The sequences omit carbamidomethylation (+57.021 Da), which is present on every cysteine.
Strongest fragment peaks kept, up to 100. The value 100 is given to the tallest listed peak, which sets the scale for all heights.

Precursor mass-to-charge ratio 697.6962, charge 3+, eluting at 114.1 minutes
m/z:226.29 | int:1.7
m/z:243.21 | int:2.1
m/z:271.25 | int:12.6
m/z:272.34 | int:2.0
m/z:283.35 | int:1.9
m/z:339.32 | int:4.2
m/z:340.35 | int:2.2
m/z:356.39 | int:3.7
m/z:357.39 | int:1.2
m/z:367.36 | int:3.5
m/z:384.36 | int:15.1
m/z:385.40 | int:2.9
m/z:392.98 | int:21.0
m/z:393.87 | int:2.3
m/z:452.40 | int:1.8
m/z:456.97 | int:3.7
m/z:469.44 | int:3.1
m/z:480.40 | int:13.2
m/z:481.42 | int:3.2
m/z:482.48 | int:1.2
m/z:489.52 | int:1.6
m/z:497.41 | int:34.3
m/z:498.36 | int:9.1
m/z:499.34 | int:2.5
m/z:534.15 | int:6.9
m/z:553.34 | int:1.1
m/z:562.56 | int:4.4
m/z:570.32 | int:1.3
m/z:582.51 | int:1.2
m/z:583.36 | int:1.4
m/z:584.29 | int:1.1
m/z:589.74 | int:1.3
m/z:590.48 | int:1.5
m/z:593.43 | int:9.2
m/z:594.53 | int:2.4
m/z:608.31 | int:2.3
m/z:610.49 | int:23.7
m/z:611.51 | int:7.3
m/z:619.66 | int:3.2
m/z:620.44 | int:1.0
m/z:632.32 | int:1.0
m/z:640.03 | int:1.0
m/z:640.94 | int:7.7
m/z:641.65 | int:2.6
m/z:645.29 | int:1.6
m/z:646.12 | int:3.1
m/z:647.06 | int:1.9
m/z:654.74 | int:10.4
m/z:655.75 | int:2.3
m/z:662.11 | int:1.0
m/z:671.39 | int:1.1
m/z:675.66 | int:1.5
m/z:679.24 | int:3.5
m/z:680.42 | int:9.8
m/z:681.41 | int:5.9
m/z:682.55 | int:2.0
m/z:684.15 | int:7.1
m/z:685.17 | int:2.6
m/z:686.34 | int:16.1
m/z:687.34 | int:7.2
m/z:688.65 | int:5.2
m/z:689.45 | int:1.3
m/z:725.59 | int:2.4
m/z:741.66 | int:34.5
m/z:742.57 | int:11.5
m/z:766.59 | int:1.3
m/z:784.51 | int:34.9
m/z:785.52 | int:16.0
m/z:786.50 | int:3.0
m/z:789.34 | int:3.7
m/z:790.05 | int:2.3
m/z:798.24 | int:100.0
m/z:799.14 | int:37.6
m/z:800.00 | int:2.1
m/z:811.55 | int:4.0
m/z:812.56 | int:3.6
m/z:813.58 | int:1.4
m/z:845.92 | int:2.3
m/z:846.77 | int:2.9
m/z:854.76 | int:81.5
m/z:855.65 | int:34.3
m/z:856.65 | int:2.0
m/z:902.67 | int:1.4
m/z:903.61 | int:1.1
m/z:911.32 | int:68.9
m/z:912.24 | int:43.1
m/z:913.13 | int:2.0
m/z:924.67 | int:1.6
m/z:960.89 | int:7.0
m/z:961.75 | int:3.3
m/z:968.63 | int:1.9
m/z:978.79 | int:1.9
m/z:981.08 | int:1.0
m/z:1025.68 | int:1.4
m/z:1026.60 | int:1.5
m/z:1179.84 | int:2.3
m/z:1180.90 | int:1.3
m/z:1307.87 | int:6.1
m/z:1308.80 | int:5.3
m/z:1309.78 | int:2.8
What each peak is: 243.21 (a3); 271.25 (b3); 367.36 (b4-NH3); 384.36 (b4); 385.40 (b4 13C); 392.98 (y7^2+); 469.44 (a5); 480.40 (b5-NH3); 481.42 (b5-NH3 13C); 497.41 (b5); 498.36 (b5 13C); 562.56 (y11^2+); 593.43 (b6-NH3); 594.53 (b6-NH3 13C); 610.49 (b6); 611.51 (b6 13C); 654.74 (b13^2+); 684.15 (y13^2+); 725.59 (b7); 741.66 (y14^2+); 784.51 (y7); 785.52 (y7 13C); 798.24 (y15^2+); 854.76 (y16^2+); 911.32 (y17^2+); 1179.84 (b12); 1180.90 (b12 13C); 1307.87 (b13); 1308.80 (b13 13C)
Suggested sequence: GNVLIIDENGPGKPPDDNVK
Certainty: very strong, 99%
Molecular formula: C90H147N25O32
Calculated mass: 2090.0644 Da
Mass error: +1.1 ppm
Protein's organism: Amphora coffeiformis
Neutral mass: 2090.067 Da

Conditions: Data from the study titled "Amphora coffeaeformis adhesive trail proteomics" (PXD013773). Biological source: Amphora coffeiformis. The sample: material: adhesive trail material. For digestion, trypsin was used. Acquired with CID fragmentation. The fragment scans are low resolution (about ±0.5 m/z).